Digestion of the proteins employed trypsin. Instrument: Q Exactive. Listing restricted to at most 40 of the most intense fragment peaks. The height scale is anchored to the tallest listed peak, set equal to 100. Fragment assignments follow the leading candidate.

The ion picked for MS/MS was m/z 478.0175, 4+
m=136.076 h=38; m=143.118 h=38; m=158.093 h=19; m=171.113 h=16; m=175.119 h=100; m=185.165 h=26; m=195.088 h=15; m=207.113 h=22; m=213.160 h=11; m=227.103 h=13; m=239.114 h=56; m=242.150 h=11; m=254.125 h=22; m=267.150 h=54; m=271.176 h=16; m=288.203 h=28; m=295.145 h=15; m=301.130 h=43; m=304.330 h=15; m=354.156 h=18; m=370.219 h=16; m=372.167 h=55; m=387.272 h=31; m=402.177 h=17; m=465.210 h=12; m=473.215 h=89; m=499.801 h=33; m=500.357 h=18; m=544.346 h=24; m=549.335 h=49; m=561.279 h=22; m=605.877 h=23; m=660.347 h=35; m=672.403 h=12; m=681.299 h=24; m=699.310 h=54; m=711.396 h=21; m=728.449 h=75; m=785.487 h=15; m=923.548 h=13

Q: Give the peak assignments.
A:
175.119 y1+
288.203 y2+
387.272 y3+
500.357 y4+
728.449 y6+
499.801 y8++
549.335 y9++
605.877 y10++
372.167 b3+
473.215 b4+
699.310 b6+
158.093 y1-NH3+
271.176 y2-NH3+
354.156 b3-H2O+
681.299 b6-H2O+
207.113 a2+
185.165 int(IV-CO)
213.160 int(IV)
227.103 int(PE)
239.114 int(HT)
301.130 int(YH)
370.219 int(VNR)
402.177 int(YHT)
465.210 int(HTPE)
136.076 imm(Y)

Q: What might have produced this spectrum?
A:
1. AYHTPEIVNRPMLVLR, probability 99%

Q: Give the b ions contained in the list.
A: b3, b4 and b6.

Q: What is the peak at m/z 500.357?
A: The peak at m/z 500.357 is assigned to y4+, which represents the last 4 residues (LVLR), charge 1+.

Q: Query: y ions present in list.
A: y1, y2, y3, y4, y6, y8, y9 and y10.

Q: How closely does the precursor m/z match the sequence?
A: From the calculated m/z, 478.0174, an error of +0.3 ppm follows.